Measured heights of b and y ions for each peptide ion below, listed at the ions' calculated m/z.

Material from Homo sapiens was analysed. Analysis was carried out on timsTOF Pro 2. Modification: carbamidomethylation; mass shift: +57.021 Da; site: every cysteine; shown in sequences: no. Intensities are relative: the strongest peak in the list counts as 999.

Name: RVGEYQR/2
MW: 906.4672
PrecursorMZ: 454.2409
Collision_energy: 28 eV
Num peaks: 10
256.177 137 b2
303.178 96 y2
313.198 141 b3
442.241 398 b4
466.241 405 y3
595.283 123 y4
605.304 905 b5
652.305 999 y5
733.363 329 b6
751.373 762 y6

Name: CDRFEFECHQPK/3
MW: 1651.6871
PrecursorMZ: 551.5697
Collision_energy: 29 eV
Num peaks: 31
244.166 79 y2
255.145 107 y4²⁺
276.065 83 b2
335.160 155 y5²⁺
354.642 174 b5²⁺
372.224 110 y3
399.682 76 y6²⁺
428.176 145 b6²⁺
432.166 284 b3
473.216 154 y7²⁺
492.698 110 b7²⁺
509.283 139 y4
537.737 130 y8²⁺
572.713 121 b8²⁺
579.234 224 b4
611.271 77 y9²⁺
641.242 170 b9²⁺
669.314 402 y5
689.322 84 y10²⁺
705.272 419 b10²⁺
708.277 999 b5
746.836 74 y11²⁺
753.798 68 b11²⁺
798.356 184 y6
855.345 384 b6
945.425 54 y7
984.388 193 b7
1074.467 50 y8
1144.419 21 b8
1221.536 38 y9
1281.478 46 b9

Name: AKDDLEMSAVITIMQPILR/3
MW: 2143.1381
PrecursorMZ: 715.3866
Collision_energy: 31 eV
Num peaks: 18
401.287 512 y3
430.193 139 b4
435.765 576 y7²⁺
498.340 835 y4
530.753 752 b10²⁺
543.277 424 b5
626.398 999 y5
637.818 569 b12²⁺
672.320 322 b6
757.439 854 y6
803.360 272 b7
870.523 411 y7
961.430 519 b9
971.571 588 y8
1060.498 531 b10
1084.655 411 y9
1173.582 259 b11
1274.630 373 b12

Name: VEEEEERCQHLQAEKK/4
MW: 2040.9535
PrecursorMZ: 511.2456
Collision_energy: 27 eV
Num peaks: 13
275.208 564 y2
404.250 811 y3
475.287 616 y4
571.293 571 y9²⁺
603.346 298 y5
616.246 513 b5
713.865 467 y11²⁺
716.430 480 y6
778.386 739 y12²⁺
842.907 999 y13²⁺
853.489 311 y7
907.429 467 y14²⁺
1189.479 260 b9

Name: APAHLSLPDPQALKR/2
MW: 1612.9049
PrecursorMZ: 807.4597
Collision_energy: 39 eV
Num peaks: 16
377.193 286 b4
490.277 658 b5
577.309 773 b6
615.394 311 y5
690.393 447 b7
712.446 999 y6
827.473 105 y7
902.473 186 b9
924.526 662 y8
1037.610 417 y9
1124.642 427 y10
1198.621 166 b12
1237.726 60 y11
1311.706 161 b13
1374.785 286 y12
1445.822 166 y13

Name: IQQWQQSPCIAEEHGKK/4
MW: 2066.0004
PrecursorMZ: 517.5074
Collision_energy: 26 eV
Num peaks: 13
275.208 252 y2
370.208 540 b3
469.288 486 y4
536.266 747 y9²⁺
556.288 180 b4
584.793 792 y10²⁺
598.331 684 y5
628.309 990 y11²⁺
684.346 441 b5
727.373 666 y6
798.410 999 y7
911.495 450 y8
1071.525 504 y9

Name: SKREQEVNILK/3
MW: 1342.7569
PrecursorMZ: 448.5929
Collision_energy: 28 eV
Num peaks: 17
260.197 350 y2
372.235 312 b3
373.281 345 y3
379.693 452 b6²⁺
429.227 510 b7²⁺
486.249 999 b8²⁺
487.324 444 y4
501.278 243 b4
542.791 350 b9²⁺
564.822 407 y9²⁺
586.392 164 y5
629.337 670 b5
715.435 169 y6
758.379 226 b6
857.448 275 b7
971.490 600 b8
972.536 140 y8

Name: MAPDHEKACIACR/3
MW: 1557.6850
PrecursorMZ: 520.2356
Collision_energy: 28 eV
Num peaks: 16
335.150 230 y2
406.187 122 y3
439.720 310 y7²⁺
440.703 42 b8²⁺
504.242 446 y8²⁺
519.271 342 y4
572.771 671 y9²⁺
630.285 502 y10²⁺
678.811 947 y11²⁺
679.301 333 y5
681.266 525 b6
714.330 624 y12²⁺
750.339 999 y6
878.434 370 y7
1007.476 558 y8
1224.550 300 b11

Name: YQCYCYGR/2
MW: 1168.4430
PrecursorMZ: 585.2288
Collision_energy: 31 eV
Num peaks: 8
292.129 276 b2
395.204 564 y3
452.160 196 b3
555.234 300 y4
718.298 999 y5
775.254 150 b5
878.328 711 y6
1006.387 392 y7